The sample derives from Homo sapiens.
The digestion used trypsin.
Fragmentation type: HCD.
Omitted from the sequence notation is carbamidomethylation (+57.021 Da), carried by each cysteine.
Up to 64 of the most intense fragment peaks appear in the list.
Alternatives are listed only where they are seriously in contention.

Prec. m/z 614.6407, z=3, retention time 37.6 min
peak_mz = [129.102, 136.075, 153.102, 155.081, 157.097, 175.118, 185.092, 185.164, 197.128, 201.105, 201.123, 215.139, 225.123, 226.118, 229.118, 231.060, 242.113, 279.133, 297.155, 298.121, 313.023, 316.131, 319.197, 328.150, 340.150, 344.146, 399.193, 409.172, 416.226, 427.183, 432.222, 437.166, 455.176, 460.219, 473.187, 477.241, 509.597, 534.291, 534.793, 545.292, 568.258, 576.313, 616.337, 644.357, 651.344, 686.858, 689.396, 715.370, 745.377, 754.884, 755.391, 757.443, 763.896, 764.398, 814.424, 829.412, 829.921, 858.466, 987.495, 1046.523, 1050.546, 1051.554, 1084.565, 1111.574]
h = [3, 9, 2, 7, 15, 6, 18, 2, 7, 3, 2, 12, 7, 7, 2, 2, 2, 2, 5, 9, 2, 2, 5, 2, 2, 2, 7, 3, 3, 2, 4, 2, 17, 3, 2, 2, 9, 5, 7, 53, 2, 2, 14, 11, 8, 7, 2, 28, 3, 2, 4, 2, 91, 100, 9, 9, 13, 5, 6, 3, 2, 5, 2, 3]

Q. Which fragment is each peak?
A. y(1) +R = 175.118, y(4) +PGS = 416.226, y(8) = 814.424, y(10) 2+ +PR = 534.291, y(12) 2+ +AY = 651.344, y(13) 2+ +A = 686.858, y(14) 2+ +G = 715.370, y(15) 2+ +P = 763.896, y(15) 3+ = 509.597, y(16) 2+ +M = 829.412, b(2) +SP = 185.092, b(3) +M = 316.131, y(4)-NH3 = 399.193, y(10)-NH3 = 1050.546, y(15)-H2O 2+ = 754.884, y(15)-NH3 2+ = 755.391, b(3)-H2O = 298.121, a(2) = 157.097, internal PGA = 226.118, internal PGS = 242.113, internal PGAA = 297.155, internal PGAAY = 460.219, Y immonium = 136.075, y(15) 2+ 13C = 764.398, y(16) 2+ 13C = 829.921

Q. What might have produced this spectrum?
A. SPMPGAAYPRPGMLPGSR
Probability: 0.99